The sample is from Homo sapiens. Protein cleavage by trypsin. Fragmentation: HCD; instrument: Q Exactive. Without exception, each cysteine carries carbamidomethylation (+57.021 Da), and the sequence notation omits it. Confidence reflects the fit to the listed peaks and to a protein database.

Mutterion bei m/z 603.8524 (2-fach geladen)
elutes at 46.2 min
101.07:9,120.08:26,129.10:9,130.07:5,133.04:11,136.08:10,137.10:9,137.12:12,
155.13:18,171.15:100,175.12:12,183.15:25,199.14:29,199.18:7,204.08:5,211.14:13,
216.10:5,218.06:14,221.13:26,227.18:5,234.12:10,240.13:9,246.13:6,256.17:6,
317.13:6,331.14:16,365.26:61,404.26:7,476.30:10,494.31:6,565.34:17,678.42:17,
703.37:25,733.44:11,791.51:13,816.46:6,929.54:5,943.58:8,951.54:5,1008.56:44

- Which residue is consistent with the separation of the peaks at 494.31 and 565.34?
  Gap 71.03: alanine (A), residue mass 71.04.

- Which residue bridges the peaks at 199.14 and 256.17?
  It works out to 57.03, which fits glycine (G) (residue mass 57.02).

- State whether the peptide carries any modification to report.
  The answer is yes: a heavy SILAC label on K11.

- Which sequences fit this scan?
  VVGCLIAEPIK[Label:13C(6)15N(2)] (very high, 99%)

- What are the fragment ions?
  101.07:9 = unassigned,120.08:26 = unassigned,129.10:9 = unassigned,130.07:5 = unassigned,133.04:11 = Imm-C(cam),136.08:10 = unassigned,137.10:9 = unassigned,137.12:12 = y1-H2O,
155.13:18 = y1,171.15:100 = a2,175.12:12 = unassigned,183.15:25 = int. PI-CO,199.14:29 = b2,199.18:7 = int. LI-CO,204.08:5 = unassigned,211.14:13 = int. PI,
216.10:5 = unassigned,218.06:14 = int. GC,221.13:26 = unassigned,227.18:5 = int. LI,234.12:10 = unassigned,240.13:9 = unassigned,246.13:6 = unassigned,256.17:6 = b3,
317.13:6 = int. VGC,331.14:16 = int. GCL,365.26:61 = y3,404.26:7 = unassigned,476.30:10 = y4-H2O,494.31:6 = y4,565.34:17 = y5,678.42:17 = y6,
703.37:25 = unassigned,733.44:11 = unassigned,791.51:13 = y7,816.46:6 = unassigned,929.54:5 = unassigned,943.58:8 = unassigned,951.54:5 = y8,1008.56:44 = y9

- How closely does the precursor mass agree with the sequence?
  theoretical_mz=603.8539; error=-2.6 ppm.

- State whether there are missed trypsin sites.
  Missed cleavages: none.

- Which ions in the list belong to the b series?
  b2 and b3.

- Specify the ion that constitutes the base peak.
  That's a2 at m/z 171.15, in other words the first 2 residues (VV), charge 1+, minus CO.